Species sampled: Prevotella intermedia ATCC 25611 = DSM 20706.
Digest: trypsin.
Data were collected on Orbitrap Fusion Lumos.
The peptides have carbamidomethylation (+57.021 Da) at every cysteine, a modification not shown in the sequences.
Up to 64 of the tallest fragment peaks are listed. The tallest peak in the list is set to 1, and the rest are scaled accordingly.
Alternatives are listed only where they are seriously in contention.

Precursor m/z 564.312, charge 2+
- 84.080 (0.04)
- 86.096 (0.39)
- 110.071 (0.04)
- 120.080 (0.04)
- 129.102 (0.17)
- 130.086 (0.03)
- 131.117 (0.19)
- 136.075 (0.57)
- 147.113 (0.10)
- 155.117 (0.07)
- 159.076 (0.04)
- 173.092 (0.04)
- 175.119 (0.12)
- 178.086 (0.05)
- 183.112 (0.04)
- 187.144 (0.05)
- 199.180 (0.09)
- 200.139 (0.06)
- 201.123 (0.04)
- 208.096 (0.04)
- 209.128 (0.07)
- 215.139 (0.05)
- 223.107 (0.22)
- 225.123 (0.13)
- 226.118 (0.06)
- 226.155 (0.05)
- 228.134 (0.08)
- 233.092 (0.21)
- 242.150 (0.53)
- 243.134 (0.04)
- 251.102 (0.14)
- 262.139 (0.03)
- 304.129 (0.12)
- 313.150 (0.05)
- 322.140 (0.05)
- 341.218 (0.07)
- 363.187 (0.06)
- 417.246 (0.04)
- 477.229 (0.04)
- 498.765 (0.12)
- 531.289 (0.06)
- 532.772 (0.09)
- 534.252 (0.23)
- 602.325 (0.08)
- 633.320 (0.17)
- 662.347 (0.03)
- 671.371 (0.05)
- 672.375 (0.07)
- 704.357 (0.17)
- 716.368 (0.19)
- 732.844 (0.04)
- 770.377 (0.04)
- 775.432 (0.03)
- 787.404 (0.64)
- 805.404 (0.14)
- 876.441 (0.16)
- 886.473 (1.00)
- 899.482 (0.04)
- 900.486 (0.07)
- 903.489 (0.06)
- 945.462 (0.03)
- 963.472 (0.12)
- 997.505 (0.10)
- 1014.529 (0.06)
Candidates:
1) IQVANANLER (prob. 99%)
Cleavages seen: 8 of 9; Protein: Ribonuclease R (rnr, A0A2A6ED55); Species: Prevotella intermedia
Ion assignments: 175.119 = y(1), 417.246 = y(3), 531.289 = y(4), 602.325 = y(5), 716.368 = y(6), 787.404 = y(7), 886.473 = y(8), 1014.529 = y(9), 242.150 = b(2), 341.218 = b(3), 770.377 = y(7)-NH3, 997.505 = y(9)-NH3, 498.765 = y(9)-H2O++, 225.123 = b(2)-NH3, 200.139 = QV-CO internal, 215.139 = LE-CO internal, 228.134 = QV internal, 243.134 = LE internal, 86.096 = imm L/I